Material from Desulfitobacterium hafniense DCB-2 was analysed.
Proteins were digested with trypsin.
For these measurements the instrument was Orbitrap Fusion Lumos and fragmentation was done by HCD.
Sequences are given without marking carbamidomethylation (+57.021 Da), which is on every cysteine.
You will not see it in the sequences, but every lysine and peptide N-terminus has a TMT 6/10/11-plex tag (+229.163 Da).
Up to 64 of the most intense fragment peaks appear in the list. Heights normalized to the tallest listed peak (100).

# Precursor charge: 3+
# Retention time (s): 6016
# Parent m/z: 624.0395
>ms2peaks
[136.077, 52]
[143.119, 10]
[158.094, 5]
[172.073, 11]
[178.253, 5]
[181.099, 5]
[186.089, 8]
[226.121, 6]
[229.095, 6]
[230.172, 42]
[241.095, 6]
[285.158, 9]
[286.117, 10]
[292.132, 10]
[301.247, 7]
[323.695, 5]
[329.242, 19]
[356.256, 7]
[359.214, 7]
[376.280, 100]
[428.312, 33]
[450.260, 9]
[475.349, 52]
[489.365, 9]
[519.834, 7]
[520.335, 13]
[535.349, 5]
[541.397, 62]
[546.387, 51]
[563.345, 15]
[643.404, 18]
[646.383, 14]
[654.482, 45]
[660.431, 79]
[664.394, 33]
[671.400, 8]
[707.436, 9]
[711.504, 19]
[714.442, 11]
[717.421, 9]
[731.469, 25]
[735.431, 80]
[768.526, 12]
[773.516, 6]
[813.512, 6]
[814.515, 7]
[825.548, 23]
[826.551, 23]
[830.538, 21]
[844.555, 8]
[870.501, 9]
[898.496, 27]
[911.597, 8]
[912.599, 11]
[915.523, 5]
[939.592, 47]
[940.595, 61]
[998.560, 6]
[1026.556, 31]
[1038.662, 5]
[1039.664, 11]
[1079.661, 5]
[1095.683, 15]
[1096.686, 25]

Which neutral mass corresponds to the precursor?
With 1.00728 as the proton mass, (m/z − 1.00728) × 3 = 1869.097 Da.

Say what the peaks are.
376.280 y1; 489.365 y2; 546.387 y3; 660.431 y4; 731.469 y5; 844.555 y6; 450.260 b2; 563.345 b3; 664.394 b4; 735.431 b5; 898.496 b6; 1026.556 b7; 643.404 y4-17; 714.442 y5-17; 646.383 b4-18; 717.421 b5-18; 535.349 a3; 707.436 a5; 870.501 a6; 998.560 a7; 158.094 internal AN-28; 172.073 internal NG; 186.089 internal AN; 285.158 internal NGL; 292.132 internal YQ; 136.077 immonium Y; 230.172 intact tag

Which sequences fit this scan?
1) YGLTAYQIANGLK - 99%

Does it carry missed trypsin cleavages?
There are none.

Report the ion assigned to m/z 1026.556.
mz=1026.556; ion=b7; description=the first 7 residues (YGLTAYQ), charge 1+

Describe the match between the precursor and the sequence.
Expected m/z 624.0328; deviation +10.7 ppm.